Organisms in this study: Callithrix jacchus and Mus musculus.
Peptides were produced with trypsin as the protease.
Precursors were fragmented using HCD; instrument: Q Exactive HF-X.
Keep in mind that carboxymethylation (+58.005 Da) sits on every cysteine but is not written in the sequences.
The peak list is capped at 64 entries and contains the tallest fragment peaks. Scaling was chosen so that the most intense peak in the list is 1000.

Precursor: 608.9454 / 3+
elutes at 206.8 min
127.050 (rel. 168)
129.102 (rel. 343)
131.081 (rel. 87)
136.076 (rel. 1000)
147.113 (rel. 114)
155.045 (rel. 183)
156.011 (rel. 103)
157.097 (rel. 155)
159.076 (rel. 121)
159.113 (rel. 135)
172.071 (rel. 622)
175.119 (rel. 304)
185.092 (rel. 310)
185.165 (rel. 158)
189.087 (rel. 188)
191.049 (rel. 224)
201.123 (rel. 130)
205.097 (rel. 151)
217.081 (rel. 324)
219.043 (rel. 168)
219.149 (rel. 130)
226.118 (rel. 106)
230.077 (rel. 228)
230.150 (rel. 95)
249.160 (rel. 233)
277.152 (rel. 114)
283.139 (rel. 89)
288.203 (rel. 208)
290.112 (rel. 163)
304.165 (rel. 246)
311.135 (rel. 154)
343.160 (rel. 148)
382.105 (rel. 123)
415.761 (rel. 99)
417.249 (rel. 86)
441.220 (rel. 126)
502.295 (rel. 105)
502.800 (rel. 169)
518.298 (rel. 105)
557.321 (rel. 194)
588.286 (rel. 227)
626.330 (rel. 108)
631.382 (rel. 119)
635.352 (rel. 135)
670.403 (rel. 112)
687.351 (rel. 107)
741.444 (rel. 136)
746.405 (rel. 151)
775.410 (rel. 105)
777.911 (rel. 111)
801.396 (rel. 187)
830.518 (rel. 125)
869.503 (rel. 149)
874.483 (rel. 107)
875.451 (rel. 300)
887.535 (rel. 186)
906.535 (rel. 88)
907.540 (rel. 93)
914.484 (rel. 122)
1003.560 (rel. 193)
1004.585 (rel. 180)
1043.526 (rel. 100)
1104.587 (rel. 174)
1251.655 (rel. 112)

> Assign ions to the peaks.
y1 +R 175.119, y2 +E 304.165, y3 +H 441.220, y4 +F 588.286, y5 +V 687.351, y6 +N 801.396, y7 +L 914.484, y8 +E 1043.526, b2 +GC 219.043, b3 +Y 382.105, a2 191.049, immonium Y 136.076

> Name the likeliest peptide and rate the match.
GCYLSAEELNVFHER
ID confidence: 0.99

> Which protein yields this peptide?
Guanine deaminase (GDA, A0A8I3W5S5, Callithrix jacchus), residues 280 to 294.